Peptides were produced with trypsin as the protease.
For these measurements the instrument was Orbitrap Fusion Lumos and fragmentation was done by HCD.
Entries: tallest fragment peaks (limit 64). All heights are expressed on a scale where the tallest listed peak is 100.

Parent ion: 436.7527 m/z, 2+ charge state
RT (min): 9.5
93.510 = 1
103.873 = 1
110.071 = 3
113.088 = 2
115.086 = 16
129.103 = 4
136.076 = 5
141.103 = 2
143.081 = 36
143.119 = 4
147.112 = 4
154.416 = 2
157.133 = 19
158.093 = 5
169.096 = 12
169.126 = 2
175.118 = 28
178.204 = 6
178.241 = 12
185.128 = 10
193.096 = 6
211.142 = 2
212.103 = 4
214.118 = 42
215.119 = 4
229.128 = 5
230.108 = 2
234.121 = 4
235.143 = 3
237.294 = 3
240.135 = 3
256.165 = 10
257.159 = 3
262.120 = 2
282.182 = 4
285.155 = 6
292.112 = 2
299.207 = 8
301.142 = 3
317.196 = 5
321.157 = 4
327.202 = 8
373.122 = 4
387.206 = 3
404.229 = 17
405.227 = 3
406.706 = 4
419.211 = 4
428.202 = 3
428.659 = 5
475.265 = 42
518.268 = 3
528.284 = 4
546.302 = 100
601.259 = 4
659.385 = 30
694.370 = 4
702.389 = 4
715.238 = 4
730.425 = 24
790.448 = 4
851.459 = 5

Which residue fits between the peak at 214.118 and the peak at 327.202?
The observed gap, 113.084, agrees with the residue mass of leucine or isoleucine (L/I), 113.084.

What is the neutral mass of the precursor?
Result 871.491 Da; calc: (m/z − 1.00728) × 2.

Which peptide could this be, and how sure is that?
AAALAASAAR, very high

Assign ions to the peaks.
115.086 a2; 143.081 b2; 157.133 int AL-CO; 158.093 y1-NH3; 175.118 y1; 185.128 int AL; 214.118 b3; 229.128 y2-NH3; 256.165 int AAL; 299.207 a4; 317.196 y3; 327.202 b4; 387.206 y4-NH3; 404.229 y4; 475.265 y5; 528.284 y6-H2O; 546.302 y6; 659.385 y7; 730.425 y8

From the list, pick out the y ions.
y1, y3, y4, y5, y6, y7 and y8.

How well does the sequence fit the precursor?
The error is +3.8 ppm, given a calculated m/z of 436.7511.